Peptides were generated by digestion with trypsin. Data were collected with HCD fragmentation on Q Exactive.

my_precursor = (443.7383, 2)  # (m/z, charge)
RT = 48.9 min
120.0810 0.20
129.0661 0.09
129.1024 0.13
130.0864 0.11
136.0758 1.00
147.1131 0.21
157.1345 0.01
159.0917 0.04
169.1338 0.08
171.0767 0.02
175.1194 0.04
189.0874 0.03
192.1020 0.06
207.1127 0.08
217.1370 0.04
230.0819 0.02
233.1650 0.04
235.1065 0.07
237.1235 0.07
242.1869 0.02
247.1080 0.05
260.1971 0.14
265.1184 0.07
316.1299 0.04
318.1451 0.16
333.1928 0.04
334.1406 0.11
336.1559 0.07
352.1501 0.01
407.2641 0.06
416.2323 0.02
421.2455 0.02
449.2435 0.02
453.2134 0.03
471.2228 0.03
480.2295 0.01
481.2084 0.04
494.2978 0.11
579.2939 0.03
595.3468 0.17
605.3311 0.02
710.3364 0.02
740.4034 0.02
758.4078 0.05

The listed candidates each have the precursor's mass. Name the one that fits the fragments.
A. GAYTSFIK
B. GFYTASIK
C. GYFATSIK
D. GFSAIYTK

The answer is A.

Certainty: 0.99
Marked peaks:
Imm-F 120.0810
b(2) 129.0661
y(1)-H2O 129.1024
y(1)-NH3 130.0864
Imm-Y 136.0758
y(1) 147.1131
int TS-H2O 171.0767
int TS 189.0874
int AY-CO 207.1127
int AY 235.1065
int YT-CO 237.1235
y(2)-H2O 242.1869
int YT-H2O 247.1080
y(2) 260.1971
int YT 265.1184
int AYT-H2O 318.1451
int YTS-H2O 334.1406
int AYT 336.1559
int YTS 352.1501
y(3) 407.2641
int TSFI 449.2435
y(4) 494.2978
y(5) 595.3468
y(6)-H2O 740.4034
y(6) 758.4078